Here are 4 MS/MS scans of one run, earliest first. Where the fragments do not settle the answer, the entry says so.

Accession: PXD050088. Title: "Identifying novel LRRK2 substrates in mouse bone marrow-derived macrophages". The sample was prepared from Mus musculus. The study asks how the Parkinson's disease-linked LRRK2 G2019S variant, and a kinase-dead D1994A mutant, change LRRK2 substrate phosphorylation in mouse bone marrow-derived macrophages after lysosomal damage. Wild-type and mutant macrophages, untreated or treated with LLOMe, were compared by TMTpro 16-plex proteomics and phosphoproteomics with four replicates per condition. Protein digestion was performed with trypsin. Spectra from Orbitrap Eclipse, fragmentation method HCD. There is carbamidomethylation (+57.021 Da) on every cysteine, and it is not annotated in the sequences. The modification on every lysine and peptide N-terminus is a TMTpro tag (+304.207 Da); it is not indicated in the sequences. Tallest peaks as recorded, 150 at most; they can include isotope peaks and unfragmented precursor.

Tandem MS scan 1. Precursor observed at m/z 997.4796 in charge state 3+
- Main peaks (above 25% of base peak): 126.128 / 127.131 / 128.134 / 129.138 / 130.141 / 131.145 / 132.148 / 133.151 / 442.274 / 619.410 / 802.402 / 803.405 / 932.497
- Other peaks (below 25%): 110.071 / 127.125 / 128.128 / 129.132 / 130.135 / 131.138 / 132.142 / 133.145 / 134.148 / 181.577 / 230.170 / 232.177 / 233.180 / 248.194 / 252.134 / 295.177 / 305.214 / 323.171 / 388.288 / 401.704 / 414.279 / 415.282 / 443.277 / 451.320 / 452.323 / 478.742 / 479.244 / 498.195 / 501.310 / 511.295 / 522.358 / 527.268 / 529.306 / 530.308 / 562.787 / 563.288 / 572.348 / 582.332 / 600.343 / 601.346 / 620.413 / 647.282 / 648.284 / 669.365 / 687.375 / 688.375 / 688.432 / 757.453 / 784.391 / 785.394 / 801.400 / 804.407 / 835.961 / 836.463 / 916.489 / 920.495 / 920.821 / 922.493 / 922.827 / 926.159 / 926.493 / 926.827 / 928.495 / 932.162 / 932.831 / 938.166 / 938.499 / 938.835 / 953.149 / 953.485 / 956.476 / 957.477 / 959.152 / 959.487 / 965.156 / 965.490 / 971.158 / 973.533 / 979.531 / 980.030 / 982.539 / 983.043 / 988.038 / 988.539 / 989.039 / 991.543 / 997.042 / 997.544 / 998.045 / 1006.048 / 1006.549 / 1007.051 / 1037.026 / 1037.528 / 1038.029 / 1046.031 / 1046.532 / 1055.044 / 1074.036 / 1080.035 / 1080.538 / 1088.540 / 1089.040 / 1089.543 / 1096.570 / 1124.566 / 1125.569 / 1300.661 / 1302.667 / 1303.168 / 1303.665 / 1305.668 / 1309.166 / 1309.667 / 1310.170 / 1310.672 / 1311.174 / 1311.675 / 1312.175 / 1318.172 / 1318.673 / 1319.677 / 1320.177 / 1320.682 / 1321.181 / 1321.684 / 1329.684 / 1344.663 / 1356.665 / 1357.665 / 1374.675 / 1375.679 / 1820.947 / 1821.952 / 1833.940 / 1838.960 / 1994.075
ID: HSASDPGPAPVVNSSS[Phospho]RSSS[Phospho]PAK
Match confidence: 0.30
Close rivals: HSASDPGPAPVVNSS[Phospho]SRSSS[Phospho]PAK 0.20; HSASDPGPAPVVNS[Phospho]SSRSSS[Phospho]PAK 0.20; HSASDPGPAPVVNSSSRS[Phospho]SS[Phospho]PAK 0.10
The site of the modification is ambiguous.
Protein's organism: Mus musculus
Peak labels under the best match: y1 +K = 451.320, y2 +A = 522.358, y3 +P = 619.410, b1 +H = 442.274, b2 +S = 529.306, b3 +A = 600.343, b4 +S = 687.375, b5 +D = 802.402, b5++ = 401.704, b7 +PG = 956.476, b7++ = 478.742, b8++ +P = 527.268, b9 +A = 1124.566, b9++ = 562.787, y4-H3PO4 = 688.432, y18-H3PO4++ = 1046.031, b2-H2O = 511.295, b3-H2O = 582.332, b4-H2O = 669.365, b5-H2O = 784.391, a1 = 414.279, a2 = 501.310, a3 = 572.348, a9 = 1096.570, internal PGP = 252.134, internal PGPA = 323.171, imm. H = 110.071, intact tag = 305.214, reporter ion = 126.128, reporter ion = 127.125, reporter ion = 127.131, reporter ion = 128.128, reporter ion = 128.134, reporter ion = 129.132, reporter ion = 129.138, reporter ion = 130.135, reporter ion = 130.141, reporter ion = 131.138, reporter ion = 131.145, reporter ion = 132.142, reporter ion = 132.148, reporter ion = 133.145, reporter ion = 133.151, reporter ion = 134.148, a1 13C = 415.282, b1 13C = 443.277, y1 13C = 452.323, b7++ 13C = 479.244, b2 13C = 530.308, b9++ 13C = 563.288, b3 13C = 601.346, y3 13C = 620.413, b4 13C = 688.375, b5-H2O 13C = 785.394, b5 13C = 803.405, b5 13C2 = 804.407, b7 13C = 957.477, y18-H3PO4++ 13C = 1046.532, b9 13C = 1125.569

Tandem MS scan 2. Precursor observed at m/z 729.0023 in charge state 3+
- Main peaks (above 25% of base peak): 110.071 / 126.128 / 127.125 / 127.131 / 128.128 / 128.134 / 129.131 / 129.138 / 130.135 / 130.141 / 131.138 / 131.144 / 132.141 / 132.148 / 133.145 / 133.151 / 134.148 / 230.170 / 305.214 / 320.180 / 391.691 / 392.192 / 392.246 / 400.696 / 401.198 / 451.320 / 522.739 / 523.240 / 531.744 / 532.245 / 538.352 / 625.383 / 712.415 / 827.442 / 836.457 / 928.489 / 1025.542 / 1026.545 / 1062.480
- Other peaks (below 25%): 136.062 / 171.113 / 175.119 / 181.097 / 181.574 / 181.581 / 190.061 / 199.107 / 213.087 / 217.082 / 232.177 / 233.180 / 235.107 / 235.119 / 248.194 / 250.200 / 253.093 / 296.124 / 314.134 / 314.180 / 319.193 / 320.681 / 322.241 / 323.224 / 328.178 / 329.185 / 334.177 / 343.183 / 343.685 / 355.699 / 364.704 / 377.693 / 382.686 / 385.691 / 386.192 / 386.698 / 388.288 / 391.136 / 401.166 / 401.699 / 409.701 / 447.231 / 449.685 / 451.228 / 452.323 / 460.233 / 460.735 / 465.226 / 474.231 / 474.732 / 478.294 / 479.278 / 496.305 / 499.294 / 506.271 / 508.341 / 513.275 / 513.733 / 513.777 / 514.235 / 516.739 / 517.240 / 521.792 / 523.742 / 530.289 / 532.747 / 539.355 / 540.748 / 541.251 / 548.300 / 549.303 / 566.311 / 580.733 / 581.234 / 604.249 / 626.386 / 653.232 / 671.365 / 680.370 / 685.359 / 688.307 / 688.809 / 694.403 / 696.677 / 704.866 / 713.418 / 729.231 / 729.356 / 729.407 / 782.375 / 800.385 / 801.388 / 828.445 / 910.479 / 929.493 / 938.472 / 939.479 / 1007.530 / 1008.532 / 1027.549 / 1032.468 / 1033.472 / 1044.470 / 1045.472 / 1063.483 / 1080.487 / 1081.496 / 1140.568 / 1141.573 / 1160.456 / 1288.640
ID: SSS[Phospho]HDFDPTDSSSK
Match confidence: 0.95
Elemental formula: C76[13C]14H140N19[15N]4O37P | Theoretical neutral mass: 2183.9869 Da | Mass error: -0.8 ppm | Protein's organism: Mus musculus
Peak labels: y1 +K = 451.320, y2 +S = 538.352, y3 +S = 625.383, y4 +S = 712.415, y5 +D = 827.442, y6 +T = 928.489, y7 +P = 1025.542, y7++ = 513.275, y8 +D = 1140.568, b1 +S = 392.246, b2 +S = 479.278, b5++ +S[Phospho]HD = 449.685, b7 +FD = 1160.456, b7++ = 580.733, y4-H2O = 694.403, y6-H2O = 910.479, y7-H2O = 1007.530, b3-H3PO4 = 548.300, b4-H3PO4 = 685.359, b4-H3PO4++ = 343.183, b5-H3PO4 = 800.385, b5-H3PO4++ = 400.696, b6-H3PO4++ = 474.231, b7-H3PO4 = 1062.480, b7-H3PO4++ = 531.744, b10-H3PO4++ = 688.307, internal PT-CO = 171.113, internal PT-H2O = 181.097, internal PT = 199.107, internal DP = 213.087, internal TD = 217.082, internal HD = 253.093, internal DPT-H2O = 296.124, internal DPT = 314.134, internal PTDS = 401.166, imm. H = 110.071, intact tag = 305.214, reporter ion = 126.128, reporter ion = 127.125, reporter ion = 127.131, reporter ion = 128.128, reporter ion = 128.134, reporter ion = 129.131, reporter ion = 129.138, reporter ion = 130.135, reporter ion = 130.141, reporter ion = 131.138, reporter ion = 131.144, reporter ion = 132.141, reporter ion = 132.148, reporter ion = 133.145, reporter ion = 133.151, reporter ion = 134.148, b4-H3PO4++ 13C = 343.685, b5-H3PO4++ 13C = 401.198, b5-H3PO4++ 13C2 = 401.699, y1 13C = 452.323, b6-H3PO4++ 13C = 474.732, y7++ 13C = 513.777, b7-H3PO4++ 13C = 532.245, b7-H3PO4++ 13C2 = 532.747, y2 13C = 539.355, b3-H3PO4 13C = 549.303, b7++ 13C = 581.234, y3 13C = 626.386, b10-H3PO4++ 13C = 688.809, y4 13C = 713.418, b5-H3PO4 13C = 801.388, y5 13C = 828.445, y6 13C = 929.493, y7-H2O 13C = 1008.532, y7 13C = 1026.545, y7 13C2 = 1027.549, b7-H3PO4 13C = 1063.483, y8 13C = 1141.573

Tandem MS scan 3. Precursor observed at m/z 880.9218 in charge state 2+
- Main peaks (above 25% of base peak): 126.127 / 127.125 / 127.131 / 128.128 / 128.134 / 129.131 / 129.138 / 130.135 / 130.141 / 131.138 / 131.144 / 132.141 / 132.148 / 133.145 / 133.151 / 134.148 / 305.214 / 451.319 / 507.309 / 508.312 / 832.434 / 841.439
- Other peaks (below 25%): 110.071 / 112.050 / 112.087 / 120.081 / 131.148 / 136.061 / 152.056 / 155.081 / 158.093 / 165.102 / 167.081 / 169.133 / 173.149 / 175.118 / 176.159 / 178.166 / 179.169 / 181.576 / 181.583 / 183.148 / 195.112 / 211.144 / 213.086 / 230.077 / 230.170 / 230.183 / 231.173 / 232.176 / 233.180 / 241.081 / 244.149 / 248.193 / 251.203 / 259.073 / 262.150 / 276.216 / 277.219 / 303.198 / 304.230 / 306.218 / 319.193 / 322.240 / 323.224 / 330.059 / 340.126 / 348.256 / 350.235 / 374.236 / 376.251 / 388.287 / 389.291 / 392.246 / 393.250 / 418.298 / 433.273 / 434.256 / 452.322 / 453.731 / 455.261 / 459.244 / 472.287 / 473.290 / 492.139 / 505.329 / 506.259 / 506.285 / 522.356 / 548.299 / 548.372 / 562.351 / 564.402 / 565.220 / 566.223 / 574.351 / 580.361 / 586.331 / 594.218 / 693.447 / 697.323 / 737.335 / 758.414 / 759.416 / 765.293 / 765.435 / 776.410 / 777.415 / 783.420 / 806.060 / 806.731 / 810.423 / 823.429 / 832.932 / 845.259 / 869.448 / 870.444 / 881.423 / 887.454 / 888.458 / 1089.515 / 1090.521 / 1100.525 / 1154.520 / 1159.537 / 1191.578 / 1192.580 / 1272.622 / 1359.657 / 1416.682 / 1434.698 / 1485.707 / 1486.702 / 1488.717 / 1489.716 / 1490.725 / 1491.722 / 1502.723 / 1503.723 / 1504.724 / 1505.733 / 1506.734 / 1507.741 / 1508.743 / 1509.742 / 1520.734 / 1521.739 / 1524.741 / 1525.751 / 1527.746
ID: SLS[Phospho]SDEATNPISR
Match confidence: 0.85
Elemental formula: C63[13C]7H119N18[15N]2O30P | Theoretical neutral mass: 1759.8314 Da | Mass error: -1.3 ppm | Protein's organism: Mus musculus
Peak labels: y1 +R = 175.118, y2 +S = 262.150, y4 +PI = 472.287, y5 +N = 586.331, y7 +AT = 758.414, y8 +E = 887.454, y10 +SD = 1089.515, b1 +S = 392.246, b2 +L = 505.329, y1-NH3 = 158.093, y4-NH3 = 455.261, y8-H2O = 869.448, b3-H3PO4 = 574.351, b5-H3PO4 = 776.410, b9-H3PO4 = 1191.578, imm. R-NH3 = 112.087, intact tag = 305.214, reporter ion = 126.127, reporter ion = 127.125, reporter ion = 127.131, reporter ion = 128.128, reporter ion = 128.134, reporter ion = 129.131, reporter ion = 129.138, reporter ion = 130.135, reporter ion = 130.141, reporter ion = 131.138, reporter ion = 131.144, reporter ion = 131.148, reporter ion = 132.141, reporter ion = 132.148, reporter ion = 133.145, reporter ion = 133.151, reporter ion = 134.148, intact tag 13C = 306.218, b1 13C = 393.250, y4 13C = 473.290, b5-H3PO4 13C = 777.415, y8 13C = 888.458

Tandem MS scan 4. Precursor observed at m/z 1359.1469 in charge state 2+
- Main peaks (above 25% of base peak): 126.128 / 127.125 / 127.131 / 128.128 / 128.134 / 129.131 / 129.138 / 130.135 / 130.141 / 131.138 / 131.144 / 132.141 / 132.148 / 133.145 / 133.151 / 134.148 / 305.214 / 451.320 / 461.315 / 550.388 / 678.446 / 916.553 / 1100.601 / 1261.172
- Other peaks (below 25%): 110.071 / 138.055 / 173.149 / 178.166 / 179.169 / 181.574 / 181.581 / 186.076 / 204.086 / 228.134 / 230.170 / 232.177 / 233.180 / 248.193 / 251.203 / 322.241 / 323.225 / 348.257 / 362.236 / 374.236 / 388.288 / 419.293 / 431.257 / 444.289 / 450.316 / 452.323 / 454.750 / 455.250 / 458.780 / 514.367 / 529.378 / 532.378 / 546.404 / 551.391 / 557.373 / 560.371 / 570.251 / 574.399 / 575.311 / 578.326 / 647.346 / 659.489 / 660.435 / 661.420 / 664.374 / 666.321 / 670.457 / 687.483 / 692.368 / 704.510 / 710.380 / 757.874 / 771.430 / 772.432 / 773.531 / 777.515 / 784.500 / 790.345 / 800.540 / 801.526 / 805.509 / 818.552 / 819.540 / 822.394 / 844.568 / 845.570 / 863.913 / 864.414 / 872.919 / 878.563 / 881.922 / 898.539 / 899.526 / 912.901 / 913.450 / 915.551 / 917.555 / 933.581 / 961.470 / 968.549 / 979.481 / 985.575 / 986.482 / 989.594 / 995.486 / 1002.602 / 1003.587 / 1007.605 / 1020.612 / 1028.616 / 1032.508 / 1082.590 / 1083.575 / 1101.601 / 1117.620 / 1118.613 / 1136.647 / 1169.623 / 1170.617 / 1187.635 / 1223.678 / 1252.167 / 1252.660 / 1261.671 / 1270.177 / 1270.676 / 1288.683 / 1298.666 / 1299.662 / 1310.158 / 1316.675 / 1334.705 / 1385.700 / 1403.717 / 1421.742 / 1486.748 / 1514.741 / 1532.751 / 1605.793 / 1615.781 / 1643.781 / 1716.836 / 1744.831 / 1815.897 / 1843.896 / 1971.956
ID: RIINDSDS[Phospho]ES[Phospho]EETVQVK
Match confidence: 0.85
Close rivals: RIINDS[Phospho]DSES[Phospho]EETVQVK 0.10
The site of the modification is ambiguous.
Elemental formula: C95[13C]14H185N25[15N]4O46P2 | Theoretical neutral mass: 2716.2855 Da | Mass error: -2.3 ppm | Protein's organism: Mus musculus
Peak labels under the best match: y1 +K = 451.320, y2 +V = 550.388, y3 +Q = 678.446, y4 +V = 777.515, y5 +T = 878.563, y6 +E = 1007.605, y7 +E = 1136.647, b1 +R = 461.315, b2 +I = 574.399, b3 +I = 687.483, b4 +N = 801.526, b5 +D = 916.553, b6 +S = 1003.587, b7 +D = 1118.613, y2-H2O = 532.378, y3-H2O = 660.435, y3-NH3 = 661.420, y6-H2O = 989.594, y9-H3PO4 = 1334.705, b2-NH3 = 557.373, b3-NH3 = 670.457, b4-NH3 = 784.500, b5-H2O = 898.539, b5-NH3 = 899.526, b6-H2O = 985.575, b7-H2O = 1100.601, b8-H3PO4 = 1187.635, b9-H3PO4 = 1316.675, a2 = 546.404, a3 = 659.489, a4 = 773.531, precursor-H3PO4++ = 1310.158, internal IN = 228.134, intact tag = 305.214, reporter ion = 126.128, reporter ion = 127.125, reporter ion = 127.131, reporter ion = 128.128, reporter ion = 128.134, reporter ion = 129.131, reporter ion = 129.138, reporter ion = 130.135, reporter ion = 130.141, reporter ion = 131.138, reporter ion = 131.144, reporter ion = 132.141, reporter ion = 132.148, reporter ion = 133.145, reporter ion = 133.151, reporter ion = 134.148, y1 13C = 452.323, y2 13C = 551.391, b5 13C = 917.555, b7-H2O 13C = 1101.601